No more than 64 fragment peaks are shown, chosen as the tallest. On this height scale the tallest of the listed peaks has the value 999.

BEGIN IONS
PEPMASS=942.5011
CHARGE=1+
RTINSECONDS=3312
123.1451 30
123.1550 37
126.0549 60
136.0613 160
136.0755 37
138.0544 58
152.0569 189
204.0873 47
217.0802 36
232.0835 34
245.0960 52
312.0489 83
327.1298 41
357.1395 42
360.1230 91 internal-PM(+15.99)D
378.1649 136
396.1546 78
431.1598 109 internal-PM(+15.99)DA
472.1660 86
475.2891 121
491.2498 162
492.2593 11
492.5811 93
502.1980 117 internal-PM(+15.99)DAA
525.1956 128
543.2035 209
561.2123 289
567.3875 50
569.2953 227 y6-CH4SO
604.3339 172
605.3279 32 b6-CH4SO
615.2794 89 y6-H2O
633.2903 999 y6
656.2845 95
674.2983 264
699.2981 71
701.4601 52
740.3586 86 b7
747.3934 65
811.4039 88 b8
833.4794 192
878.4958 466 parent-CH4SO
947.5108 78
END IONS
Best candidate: LPVPM(+15.99)DAAL [probable, 90%]
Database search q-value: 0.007
Source protein: Ubiquitin carboxyl-terminal hydrolase 5 (USP5, P45974)
Neutral mass: 941.494 Da
Order not shown by the fragments: L1-V3, P4-A7

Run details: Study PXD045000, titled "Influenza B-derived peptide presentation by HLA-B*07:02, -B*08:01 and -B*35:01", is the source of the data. Taxon: Homo sapiens. Sample conditions: strain: C1R.B*35:01; material: B-lymphoblastoid cells; genotype: transfected with HLA-B*35:01; treatment: uninfected; extract: HLA class I peptides immunopurified with W6/32 antibody; fraction: pool 5. No protease digestion was performed before the peptides were measured. Measured on Q Exactive.